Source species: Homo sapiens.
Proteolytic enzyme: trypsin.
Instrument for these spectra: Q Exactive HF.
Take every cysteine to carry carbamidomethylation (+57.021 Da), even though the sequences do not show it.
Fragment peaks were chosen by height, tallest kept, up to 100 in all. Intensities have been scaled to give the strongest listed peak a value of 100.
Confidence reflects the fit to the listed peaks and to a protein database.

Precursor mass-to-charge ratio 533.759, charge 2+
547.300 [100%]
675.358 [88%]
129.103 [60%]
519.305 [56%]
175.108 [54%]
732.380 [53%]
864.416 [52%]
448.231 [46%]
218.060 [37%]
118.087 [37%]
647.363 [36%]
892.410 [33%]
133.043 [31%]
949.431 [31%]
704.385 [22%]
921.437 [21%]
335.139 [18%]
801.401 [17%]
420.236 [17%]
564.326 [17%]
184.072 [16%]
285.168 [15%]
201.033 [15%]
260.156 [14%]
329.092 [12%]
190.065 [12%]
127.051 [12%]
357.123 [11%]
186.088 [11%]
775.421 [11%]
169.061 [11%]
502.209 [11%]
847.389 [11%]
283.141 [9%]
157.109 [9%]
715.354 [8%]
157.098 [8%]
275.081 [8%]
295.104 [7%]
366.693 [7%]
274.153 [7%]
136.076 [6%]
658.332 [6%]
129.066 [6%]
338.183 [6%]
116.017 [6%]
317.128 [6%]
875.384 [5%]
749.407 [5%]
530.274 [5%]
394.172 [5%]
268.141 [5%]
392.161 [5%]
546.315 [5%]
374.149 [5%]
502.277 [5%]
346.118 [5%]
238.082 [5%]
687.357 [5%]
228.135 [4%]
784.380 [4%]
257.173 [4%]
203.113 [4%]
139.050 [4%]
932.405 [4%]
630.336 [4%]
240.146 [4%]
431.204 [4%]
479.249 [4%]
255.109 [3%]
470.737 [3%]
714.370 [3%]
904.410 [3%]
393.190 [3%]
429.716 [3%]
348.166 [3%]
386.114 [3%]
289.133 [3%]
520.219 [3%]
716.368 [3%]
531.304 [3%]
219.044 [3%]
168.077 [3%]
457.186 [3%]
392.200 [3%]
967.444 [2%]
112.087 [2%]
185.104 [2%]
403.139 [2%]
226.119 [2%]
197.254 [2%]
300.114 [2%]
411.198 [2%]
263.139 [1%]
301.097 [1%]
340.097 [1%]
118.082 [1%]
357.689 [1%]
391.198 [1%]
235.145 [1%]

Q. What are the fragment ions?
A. 118.087 (y(1) +V); 175.108 (y(2) +G); 335.139 (y(3) +C); 392.161 (y(4) +G); 520.219 (y(5) +Q); 285.168 (b(2) +RQ); 448.231 (b(3) +Y); 547.300 (b(4) +V); 274.153 (b(4)(2+)); 675.358 (b(5) +Q); 338.183 (b(5)(2+)); 732.380 (b(6) +G); 366.693 (b(6)(2+)); 892.410 (b(7) +C); 949.431 (b(8) +G); 157.098 (y(2)-H2O); 317.128 (y(3)-H2O); 374.149 (y(4)-H2O); 268.141 (b(2)-NH3); 431.204 (b(3)-NH3); 530.274 (b(4)-NH3); 658.332 (b(5)-NH3); 714.370 (b(6)-H2O); 715.354 (b(6)-NH3); 357.689 (b(6)-H2O(2+)); 875.384 (b(7)-NH3); 932.405 (b(8)-NH3); 257.173 (a(2)); 420.236 (a(3)); 519.305 (a(4)); 647.363 (a(5)); 704.385 (a(6)); 864.416 (a(7)); 921.437 (a(8)); 186.088 (int QG); 190.065 (int GC-CO); 218.060 (int GC); 228.135 (int VQ); 235.145 (int YV-CO); 263.139 (int YV); 275.081 (int GCG); 346.118 (int QGC); 391.198 (int QYV); 403.139 (int QGCG); 112.087 (immonium R-NH3); 133.043 (immonium C(cam)); 136.076 (immonium Y)

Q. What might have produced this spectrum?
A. RQYVQGCGV, very high

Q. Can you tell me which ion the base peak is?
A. Peak at m/z 547.300, assigned b(4): the first 4 residues (RQYV), charge 1+.

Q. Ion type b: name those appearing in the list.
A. b2, b3, b4, b5, b6, b7 and b8.

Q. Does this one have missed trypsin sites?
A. 1 (after R1).